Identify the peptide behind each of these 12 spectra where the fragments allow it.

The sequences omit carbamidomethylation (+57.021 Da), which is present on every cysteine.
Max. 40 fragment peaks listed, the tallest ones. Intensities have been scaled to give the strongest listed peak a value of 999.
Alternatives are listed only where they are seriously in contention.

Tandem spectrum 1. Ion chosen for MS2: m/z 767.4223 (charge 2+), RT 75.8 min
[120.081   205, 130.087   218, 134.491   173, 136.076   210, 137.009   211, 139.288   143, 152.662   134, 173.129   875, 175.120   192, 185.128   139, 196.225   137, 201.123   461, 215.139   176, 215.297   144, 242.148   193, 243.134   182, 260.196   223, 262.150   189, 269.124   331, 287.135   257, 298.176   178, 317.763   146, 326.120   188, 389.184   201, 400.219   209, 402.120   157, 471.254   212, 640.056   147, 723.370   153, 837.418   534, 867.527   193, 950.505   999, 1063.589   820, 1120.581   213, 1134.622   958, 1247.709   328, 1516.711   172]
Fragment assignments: 175.12 = y1 +R | 262.15 = y2 +S | 723.37 = y6 | 837.42 = y7 +N | 950.51 = y8 +L | 1063.59 = y9 +I | 1134.62 = y10 +A | 1247.71 = y11 +L | 287.14 = b3 +ASQ | 400.22 = b4 +L | 471.25 = b5 +A | 269.12 = b3-H2O | 173.13 = int IS-CO | 185.13 = int LA | 201.12 = int IS | 242.15 = int QL | 136.08 = imm. Y
Interpretation: ASQLAILNANYISR [0.99]
Molecular formula: C67H112N20O21 | Theoretical neutral mass: 1532.8311 Da | Backbone bonds with an ion: 8 of 13

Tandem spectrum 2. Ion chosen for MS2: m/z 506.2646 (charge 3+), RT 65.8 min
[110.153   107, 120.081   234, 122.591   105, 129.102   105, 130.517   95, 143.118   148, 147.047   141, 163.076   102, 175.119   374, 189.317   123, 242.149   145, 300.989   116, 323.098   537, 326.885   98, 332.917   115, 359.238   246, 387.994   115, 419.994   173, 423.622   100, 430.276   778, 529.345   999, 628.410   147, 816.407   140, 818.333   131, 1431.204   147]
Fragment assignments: 175.12 = y1 +R | 359.24 = y3 +AL | 430.28 = y4 +A | 529.35 = y5 +V | 628.41 = y6 +V | 818.33 = b8 | 129.10 = a2 | 242.15 = int VAA
Interpretation: VGTQEMGDAVVAALR [0.90]
Molecular formula: C63H109N19O22S | Theoretical neutral mass: 1515.7715 Da | Backbone bonds with an ion: 6 of 14

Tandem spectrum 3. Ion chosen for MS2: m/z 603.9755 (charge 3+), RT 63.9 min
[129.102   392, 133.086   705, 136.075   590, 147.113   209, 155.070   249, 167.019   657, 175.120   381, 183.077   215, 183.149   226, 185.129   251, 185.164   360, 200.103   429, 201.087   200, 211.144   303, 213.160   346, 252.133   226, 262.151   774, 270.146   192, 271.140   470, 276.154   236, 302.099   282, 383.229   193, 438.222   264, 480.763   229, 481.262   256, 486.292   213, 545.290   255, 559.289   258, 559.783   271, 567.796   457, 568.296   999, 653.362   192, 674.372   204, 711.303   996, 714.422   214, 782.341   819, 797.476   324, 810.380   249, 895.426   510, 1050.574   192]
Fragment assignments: 175.12 = y1 +R | 262.15 = y2 +S | 711.30 = y6 | 782.34 = y7 +A | 895.43 = y8 +I | 200.10 = b2 +AQ | 271.14 = b3 +A | 545.29 = y10-H2O 2+ | 183.08 = b2-NH3 | 252.13 = int PAT-H2O | 270.15 = int PAT | 383.23 = int PATL | 136.08 = imm. Y
Interpretation: AQAYPATLVIAGYNDSR [0.90]
Molecular formula: C80H124N22O26 | Theoretical neutral mass: 1808.9057 Da | Backbone bonds with an ion: 7 of 16

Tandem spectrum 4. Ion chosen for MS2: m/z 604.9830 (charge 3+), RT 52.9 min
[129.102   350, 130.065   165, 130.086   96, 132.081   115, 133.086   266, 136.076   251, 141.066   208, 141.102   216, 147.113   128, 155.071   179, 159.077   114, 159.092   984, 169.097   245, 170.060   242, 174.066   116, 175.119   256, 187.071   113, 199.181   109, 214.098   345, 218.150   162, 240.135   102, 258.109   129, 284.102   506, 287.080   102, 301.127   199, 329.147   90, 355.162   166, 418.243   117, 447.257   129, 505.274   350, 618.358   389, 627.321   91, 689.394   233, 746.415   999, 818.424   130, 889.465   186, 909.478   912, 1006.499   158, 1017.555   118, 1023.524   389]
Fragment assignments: 147.11 = y1 +K | 218.15 = y2 +A | 818.42 = y8 | 889.47 = y9 +A | 1017.56 = y10 +K | 187.07 = b2 +AD | 355.16 = b4 +PA | 129.10 = y1-H2O | 130.09 = y1-NH3 | 159.08 = a2
Interpretation: ADPAADAALKADLAATEAK [0.90]
Molecular formula: C77H129N21O29 | Theoretical neutral mass: 1811.9265 Da | Backbone bonds with an ion: 7 of 18

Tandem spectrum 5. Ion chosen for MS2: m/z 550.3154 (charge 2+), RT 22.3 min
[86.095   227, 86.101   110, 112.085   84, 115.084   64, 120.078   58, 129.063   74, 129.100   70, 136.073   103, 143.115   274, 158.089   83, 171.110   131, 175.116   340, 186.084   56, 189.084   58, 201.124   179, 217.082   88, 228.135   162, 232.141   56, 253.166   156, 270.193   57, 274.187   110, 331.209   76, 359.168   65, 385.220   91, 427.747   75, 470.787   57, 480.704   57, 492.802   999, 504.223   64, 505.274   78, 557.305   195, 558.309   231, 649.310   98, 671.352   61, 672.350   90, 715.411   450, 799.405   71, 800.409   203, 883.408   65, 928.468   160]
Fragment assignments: 505.27 = y5 | 715.41 = y7 +PL | 492.80 = y9 2+ +IR | 385.22 = b3 +DIR | 427.75 = y8-NH3 2+ | 201.12 = a2 | 270.19 = int IR | 86.10 = imm. L/I
Interpretation: DIRPLGATTR [0.90]
Molecular formula: C46H82N16O15 | Theoretical neutral mass: 1098.6146 Da | Backbone bonds with an ion: 3 of 9

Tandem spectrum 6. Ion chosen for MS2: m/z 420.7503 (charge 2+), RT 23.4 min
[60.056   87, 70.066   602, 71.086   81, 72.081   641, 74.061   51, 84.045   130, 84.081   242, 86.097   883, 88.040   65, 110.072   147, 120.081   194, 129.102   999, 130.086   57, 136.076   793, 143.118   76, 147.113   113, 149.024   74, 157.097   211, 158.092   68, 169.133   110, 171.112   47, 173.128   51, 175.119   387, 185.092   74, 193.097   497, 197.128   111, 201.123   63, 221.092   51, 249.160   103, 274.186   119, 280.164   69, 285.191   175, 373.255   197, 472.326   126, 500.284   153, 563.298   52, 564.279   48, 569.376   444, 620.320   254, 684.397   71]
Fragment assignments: 175.12 = y1 +R | 274.19 = y2 +V | 373.26 = y3 +V | 472.33 = y4 +V | 569.38 = y5 +P | 285.19 = y5 2+ | 684.40 = y6 +D | 157.10 = b2 +GV | 158.09 = y1-NH3 | 129.10 = a2 | 169.13 = int PV-CO | 197.13 = int PV | 70.07 = imm. P | 72.08 = imm. V | 88.04 = imm. D
Interpretation: GVDPVVVR [0.99]
Molecular formula: C37H65N11O11 | Theoretical neutral mass: 839.4865 Da | Backbone bonds with an ion: 6 of 7

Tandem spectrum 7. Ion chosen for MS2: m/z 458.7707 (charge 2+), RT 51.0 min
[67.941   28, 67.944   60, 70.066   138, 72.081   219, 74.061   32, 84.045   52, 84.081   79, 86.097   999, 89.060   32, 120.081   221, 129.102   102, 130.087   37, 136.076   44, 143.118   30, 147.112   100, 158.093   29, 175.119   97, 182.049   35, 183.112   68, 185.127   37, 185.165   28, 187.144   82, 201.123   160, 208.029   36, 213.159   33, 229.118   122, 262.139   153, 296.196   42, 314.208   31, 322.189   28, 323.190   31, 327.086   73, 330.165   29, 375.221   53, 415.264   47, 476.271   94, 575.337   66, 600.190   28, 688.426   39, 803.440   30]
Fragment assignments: 147.11 = y1 +K | 262.14 = y2 +D | 375.22 = y3 +I | 476.27 = y4 +T | 575.34 = y5 +V | 688.43 = y6 +L | 803.44 = y7 +D | 229.12 = b2 +LD | 129.10 = y1-H2O | 130.09 = y1-NH3 | 201.12 = a2 | 314.21 = a3 | 185.17 = int LV-CO | 213.16 = int LV | 330.17 = int TID | 72.08 = imm. V | 74.06 = imm. T | 84.08 = imm. K-NH3 | 86.10 = imm. L/I
Interpretation: LDLVTIDK [0.99]
Molecular formula: C41H73N9O14 | Theoretical neutral mass: 915.5277 Da | Backbone bonds with an ion: 7 of 7

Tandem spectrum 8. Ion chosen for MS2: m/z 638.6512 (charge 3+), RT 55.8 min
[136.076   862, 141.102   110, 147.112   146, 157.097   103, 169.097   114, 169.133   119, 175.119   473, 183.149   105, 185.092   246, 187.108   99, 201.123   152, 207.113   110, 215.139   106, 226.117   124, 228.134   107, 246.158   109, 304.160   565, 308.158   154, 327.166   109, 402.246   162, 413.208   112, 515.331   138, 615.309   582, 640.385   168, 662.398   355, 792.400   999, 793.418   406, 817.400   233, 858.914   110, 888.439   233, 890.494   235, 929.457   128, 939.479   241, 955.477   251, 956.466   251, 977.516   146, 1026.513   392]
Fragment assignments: 175.12 = y1 +R | 304.16 = y2 +E | 615.31 = y5 +PVD | 308.16 = y5 2+ | 817.40 = y7 +TT | 888.44 = y8 +A | 792.40 = b6 | 955.48 = b7 +Y | 1026.51 = b8 +A | 136.08 = imm. Y
Interpretation: RPLYFDYAATTPVDER [0.90]
Molecular formula: C87H128N22O27 | Theoretical neutral mass: 1912.9319 Da | Backbone bonds with an ion: 7 of 15

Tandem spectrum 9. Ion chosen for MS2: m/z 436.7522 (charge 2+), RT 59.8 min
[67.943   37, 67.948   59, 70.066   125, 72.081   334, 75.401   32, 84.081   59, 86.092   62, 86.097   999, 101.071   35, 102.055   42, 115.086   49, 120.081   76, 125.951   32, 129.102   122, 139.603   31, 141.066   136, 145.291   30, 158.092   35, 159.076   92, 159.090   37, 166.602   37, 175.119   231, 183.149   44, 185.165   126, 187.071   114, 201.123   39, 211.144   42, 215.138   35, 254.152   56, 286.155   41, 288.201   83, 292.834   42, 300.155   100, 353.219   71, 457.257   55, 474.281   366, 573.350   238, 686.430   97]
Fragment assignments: 175.12 = y1 +R | 288.20 = y2 +L | 474.28 = y3 +W | 573.35 = y4 +V | 686.43 = y5 +L | 187.07 = b2 +AD | 300.16 = b3 +L | 158.09 = y1-NH3 | 457.26 = y3-NH3 | 159.08 = a2 | 286.16 = int VW | 72.08 = imm. V | 86.10 = imm. L/I | 159.09 = imm. W
Interpretation: ADLVWLR [0.85]
Molecular formula: C41H65N11O10 | Theoretical neutral mass: 871.4916 Da | Backbone bonds with an ion: 5 of 6

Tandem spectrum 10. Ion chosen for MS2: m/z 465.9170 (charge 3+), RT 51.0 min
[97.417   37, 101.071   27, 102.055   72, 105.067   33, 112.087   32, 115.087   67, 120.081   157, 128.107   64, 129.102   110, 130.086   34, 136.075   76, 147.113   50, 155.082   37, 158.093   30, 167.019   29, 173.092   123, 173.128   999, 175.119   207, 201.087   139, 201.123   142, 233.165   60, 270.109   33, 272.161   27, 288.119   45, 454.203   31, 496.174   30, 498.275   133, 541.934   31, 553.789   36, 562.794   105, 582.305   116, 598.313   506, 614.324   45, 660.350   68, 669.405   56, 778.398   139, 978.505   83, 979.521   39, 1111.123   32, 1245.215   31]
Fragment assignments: 175.12 = y1 +R | 582.31 = y4 +PFY | 498.28 = y8 2+ | 562.79 = y9 2+ +E | 598.31 = y10 2+ +A | 201.12 = b2 +SI | 272.16 = b3 +A | 158.09 = y1-NH3 | 778.40 = y6-NH3 | 978.51 = y8-NH3 | 553.79 = y9-H2O 2+ | 173.13 = a2 | 173.09 = int AE-CO | 201.09 = int AE | 270.11 = int AES-H2O | 288.12 = int AES | 102.06 = imm. E | 112.09 = imm. R-NH3 | 120.08 = imm. F | 136.08 = imm. Y
Interpretation: SIAESLGRPFYR [0.90]
Molecular formula: C63H98N18O18 | Theoretical neutral mass: 1394.7306 Da | Backbone bonds with an ion: 5 of 11

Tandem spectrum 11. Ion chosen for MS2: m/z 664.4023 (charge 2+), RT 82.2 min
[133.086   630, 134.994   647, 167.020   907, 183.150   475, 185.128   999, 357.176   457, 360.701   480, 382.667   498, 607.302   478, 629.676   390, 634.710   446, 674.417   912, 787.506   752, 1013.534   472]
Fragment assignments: 674.42 = y6 | 787.51 = y7 +L | 185.13 = b2 +LA | 357.18 = int LQD
Interpretation: LALQDLGPIFIK [0.85]
Molecular formula: C64H106N14O16 | Theoretical neutral mass: 1326.7911 Da | Backbone bonds with an ion: 3 of 11

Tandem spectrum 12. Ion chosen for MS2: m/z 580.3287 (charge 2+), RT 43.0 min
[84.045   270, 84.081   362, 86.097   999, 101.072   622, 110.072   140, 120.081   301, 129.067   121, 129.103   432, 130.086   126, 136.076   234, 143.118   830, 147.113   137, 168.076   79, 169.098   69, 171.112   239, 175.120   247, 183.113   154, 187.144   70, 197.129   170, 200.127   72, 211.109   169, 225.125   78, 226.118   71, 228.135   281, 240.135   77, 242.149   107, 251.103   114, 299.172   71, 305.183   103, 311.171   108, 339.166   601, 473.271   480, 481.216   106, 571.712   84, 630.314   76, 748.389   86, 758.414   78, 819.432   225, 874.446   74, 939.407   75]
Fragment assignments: 147.11 = y1 +K | 305.18 = y3 +SA | 473.27 = y5 +PA | 748.39 = y7 +FQ | 819.43 = y8 +A | 171.11 = b2 +AV | 228.14 = b3 +G | 129.10 = y1-H2O | 130.09 = y1-NH3 | 143.12 = a2 | 169.10 = int PA | 226.12 = int QP | 242.15 = int GIA | 84.05 = imm. Q-NH3 | 84.08 = imm. K-NH3 | 86.10 = imm. L/I | 101.07 = imm. Q | 120.08 = imm. F
Interpretation: AVGIAFQPASAK [0.45]; alternatively AVGLAFQPASAK [0.45]
Leucine and isoleucine cannot be told apart here.

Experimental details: The digest was prepared with trypsin. How were the spectra acquired? On Q Exactive, using HCD.